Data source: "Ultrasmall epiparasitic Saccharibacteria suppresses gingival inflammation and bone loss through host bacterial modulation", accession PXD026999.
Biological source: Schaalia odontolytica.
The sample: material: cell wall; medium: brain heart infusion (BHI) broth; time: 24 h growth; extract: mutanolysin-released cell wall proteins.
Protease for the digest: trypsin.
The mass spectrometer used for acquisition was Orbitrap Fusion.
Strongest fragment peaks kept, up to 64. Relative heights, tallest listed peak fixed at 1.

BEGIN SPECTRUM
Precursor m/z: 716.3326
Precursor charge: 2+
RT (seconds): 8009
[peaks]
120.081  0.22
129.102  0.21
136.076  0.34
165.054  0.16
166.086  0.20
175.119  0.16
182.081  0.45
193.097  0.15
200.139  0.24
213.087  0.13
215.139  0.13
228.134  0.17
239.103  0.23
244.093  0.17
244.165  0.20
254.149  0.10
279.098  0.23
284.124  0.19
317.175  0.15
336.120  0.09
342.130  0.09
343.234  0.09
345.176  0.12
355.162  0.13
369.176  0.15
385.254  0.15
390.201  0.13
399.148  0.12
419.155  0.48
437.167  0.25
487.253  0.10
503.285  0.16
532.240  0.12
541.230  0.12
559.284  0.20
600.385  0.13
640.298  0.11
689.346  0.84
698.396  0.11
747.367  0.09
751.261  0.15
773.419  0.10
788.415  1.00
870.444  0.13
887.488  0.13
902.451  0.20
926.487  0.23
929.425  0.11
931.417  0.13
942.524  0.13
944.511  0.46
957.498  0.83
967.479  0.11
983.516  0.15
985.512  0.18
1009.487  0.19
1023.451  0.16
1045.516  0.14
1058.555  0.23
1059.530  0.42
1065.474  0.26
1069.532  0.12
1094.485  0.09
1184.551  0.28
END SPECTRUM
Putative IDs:
1. GGEEDGVVGEINEK (confidence 0.99)
Share of listed intensity explained: 29% | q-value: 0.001 | Order not fixed by the main ion series: G1-E3, G9-E10, N12-K14
Assigned peaks: 788.415 (y7); 689.346 (y6); 944.511 (y9); 1059.530 (y10); 926.487 (y9-H2O); 129.102 (y1-H2O); 244.093 (b3); 503.285 (y4); 870.444 (y8-NH3); 390.201 (y3); 887.488 (y8)